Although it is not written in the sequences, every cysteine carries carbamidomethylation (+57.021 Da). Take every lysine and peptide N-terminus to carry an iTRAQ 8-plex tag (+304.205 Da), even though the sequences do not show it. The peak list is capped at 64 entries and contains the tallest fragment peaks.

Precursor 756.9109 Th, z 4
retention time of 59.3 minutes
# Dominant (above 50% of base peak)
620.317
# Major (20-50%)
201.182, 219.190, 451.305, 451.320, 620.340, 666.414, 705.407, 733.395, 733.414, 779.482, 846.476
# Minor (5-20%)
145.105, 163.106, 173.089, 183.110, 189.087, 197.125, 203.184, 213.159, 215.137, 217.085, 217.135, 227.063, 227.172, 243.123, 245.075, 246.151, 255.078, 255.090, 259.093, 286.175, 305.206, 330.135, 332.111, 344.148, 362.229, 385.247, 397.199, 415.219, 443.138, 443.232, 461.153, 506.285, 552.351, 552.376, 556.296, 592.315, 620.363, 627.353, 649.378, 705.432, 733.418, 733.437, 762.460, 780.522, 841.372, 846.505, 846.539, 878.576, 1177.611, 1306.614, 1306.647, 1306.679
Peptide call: GSGNIISEDEITALVDDLVINTK
Match confidence: 0.99
Modifications: only the fixed ones
Mass error: -11.3 ppm
Cleavages seen: 12 of 22
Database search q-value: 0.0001
Source protein: Uncharacterized protein (Ahy_A05g023866, A0A445D4S2)
Location: 75-97
Interpreted peaks:
451.320 y1
552.376 y2
666.414 y3
779.482 y4
878.576 y5
362.229 b1
506.285 b3
620.340 b4
733.414 b5
846.505 b6
1177.611 b9
1306.647 b10
649.378 y3-NH3
762.460 y4-NH3
332.111 SED internal
344.148 DDL internal
385.247 TALV internal
415.219 EITA internal
461.153 SEDE internal

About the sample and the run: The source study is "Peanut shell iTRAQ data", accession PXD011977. The sample derives from Arachis hypogaea. Proteins were digested with trypsin. The peptides were measured on TripleTOF 5600.